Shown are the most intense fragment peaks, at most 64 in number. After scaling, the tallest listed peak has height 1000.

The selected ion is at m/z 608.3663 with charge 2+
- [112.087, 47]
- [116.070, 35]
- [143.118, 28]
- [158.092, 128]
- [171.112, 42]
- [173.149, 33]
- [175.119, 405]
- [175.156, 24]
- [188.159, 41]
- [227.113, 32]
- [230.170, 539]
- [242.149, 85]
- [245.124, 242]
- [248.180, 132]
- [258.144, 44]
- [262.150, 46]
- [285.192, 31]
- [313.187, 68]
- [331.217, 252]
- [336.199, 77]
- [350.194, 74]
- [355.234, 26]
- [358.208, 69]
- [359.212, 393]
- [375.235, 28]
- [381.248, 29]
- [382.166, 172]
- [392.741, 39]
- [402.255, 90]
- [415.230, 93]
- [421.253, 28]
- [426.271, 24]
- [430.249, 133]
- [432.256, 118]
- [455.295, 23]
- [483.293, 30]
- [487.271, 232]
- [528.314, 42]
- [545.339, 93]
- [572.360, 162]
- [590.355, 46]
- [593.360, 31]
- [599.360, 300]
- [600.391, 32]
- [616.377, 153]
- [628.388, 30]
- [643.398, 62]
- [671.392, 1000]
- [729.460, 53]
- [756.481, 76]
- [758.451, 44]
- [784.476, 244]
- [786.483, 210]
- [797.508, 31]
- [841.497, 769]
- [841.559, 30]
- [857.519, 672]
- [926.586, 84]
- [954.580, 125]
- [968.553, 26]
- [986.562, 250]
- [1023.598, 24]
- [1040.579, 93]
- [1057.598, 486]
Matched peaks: 112.087 -> imm R-NH3, 143.118 -> int. GL-CO, 158.092 -> y1-NH3, 171.112 -> int. GL, 175.119 -> y1, 230.170 -> intact tag, 242.149 -> int. AGL, 245.124 -> y2-NH3, 258.144 -> int. GLS, 262.150 -> y2, 313.187 -> int. AGLA, 331.217 -> a1, 355.234 -> int. GLAL, 358.208 -> y3-NH3, 359.212 -> b1, 375.235 -> y3, 402.255 -> a2, 415.230 -> y4-NH3, 430.249 -> b2, 432.256 -> y4, 487.271 -> b3, 528.314 -> y5-NH3, 545.339 -> y5, 599.360 -> parent-H2O 2+, 616.377 -> y6, 643.398 -> a5, 671.392 -> b5, 729.460 -> y7, 756.481 -> a6, 784.476 -> b6, 786.483 -> y8, 841.497 -> b7, 857.519 -> y9, 926.586 -> a8, 954.580 -> b8, 1023.598 -> b9-H2O
Sequences that fit: {"(+229.16)-EAGLALGLSR": "almost certain, 99%"}
PTMs: a TMT 6/10/11-plex tag on the N-terminus
Molecular formula: C50[13C]4H95N14[15N]O16
Monoisotopic mass: 1214.7186 Da
Bond coverage: 9 of 9
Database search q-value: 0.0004
Residues whose order the peaks leave open: none

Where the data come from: The protease used was trypsin. MS used: Orbitrap Fusion Lumos.